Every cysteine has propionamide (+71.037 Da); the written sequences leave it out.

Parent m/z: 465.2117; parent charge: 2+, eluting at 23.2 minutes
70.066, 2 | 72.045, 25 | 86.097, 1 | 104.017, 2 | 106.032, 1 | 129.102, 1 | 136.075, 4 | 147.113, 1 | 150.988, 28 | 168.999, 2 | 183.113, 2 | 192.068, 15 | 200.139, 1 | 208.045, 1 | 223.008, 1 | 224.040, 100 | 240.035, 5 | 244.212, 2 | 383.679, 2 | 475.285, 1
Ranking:
1. YPNCAYK, probability 0.90
Mods: only the fixed ones
Calculated mass: 928.4113 Da
Precursor mass error: -2.6 ppm
Share of listed intensity explained: 5%
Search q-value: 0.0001
Source protein: Ribonuclease pancreatic (RNASE1, P61823)
Precursor neutral mass: 928.409 Da
Assigned peaks: 70.07: imm P, 129.10: y(1)-H2O, 136.08: imm Y, 147.11: y(1), 383.68: y(6)²⁺

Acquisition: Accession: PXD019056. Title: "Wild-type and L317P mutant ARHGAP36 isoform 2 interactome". Organism: Mus musculus. Conditions of this sample: strain: NIH-3T3; material: fibroblast cells; treatment: retroviral transduction of ARHGAP36-LAP; time: 24 hours after transduction; medium: DMEM with 10% calf serum; extract: LAP tandem affinity purification (anti-GFP and S-protein beads), on-bead digest. Protease used: trypsin.